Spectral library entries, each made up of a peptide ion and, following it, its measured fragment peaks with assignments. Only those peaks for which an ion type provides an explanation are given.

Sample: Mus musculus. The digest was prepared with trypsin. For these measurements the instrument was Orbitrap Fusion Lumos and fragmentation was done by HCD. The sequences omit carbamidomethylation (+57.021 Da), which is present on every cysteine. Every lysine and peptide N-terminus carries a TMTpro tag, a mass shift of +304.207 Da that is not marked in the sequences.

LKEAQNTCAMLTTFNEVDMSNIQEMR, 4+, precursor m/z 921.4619
[104.053,6] (imm M), [120.081,14] (imm F), [175.119,10] (y1), [216.098,3] (int NT),
[226.082,4] (int NE-H2O), [244.093,8] (int NE), [262.119,4] (int FN), [306.160,16] (y2),
[391.162,4] (int FNE), [418.298,4] (b1), [425.805,4] (b2++), [435.202,9] (y3),
[490.326,8] (b3++), [525.845,11] (b4++), [546.231,3] (y4-NH3), [563.261,14] (y4),
[589.874,18] (b5++), [646.896,17] (b6++), [676.346,7] (y5), [688.414,6] (b7-H2O++),
[697.420,19] (b7++), [768.429,5] (b8-H2O++), [777.435,36] (b8++), [790.387,12] (y6),
[804.442,5] (b9-NH3++), [812.953,100] (b9++), [869.962,3] (b10-NH3++), [877.421,26] (y7),
[878.477,64] (b10++), [935.016,23] (b11++), [976.534,10] (b12-H2O++), [985.540,7] (b12++),
[1008.462,26] (y8), [1027.059,6] (b13-H2O++), [1106.466,4] (y9-NH3), [1123.488,42] (y9),
[1222.557,21] (y10), [1351.598,6] (y11), [1465.639,8] (y12), [1612.711,3] (y13)
P(correct): 99%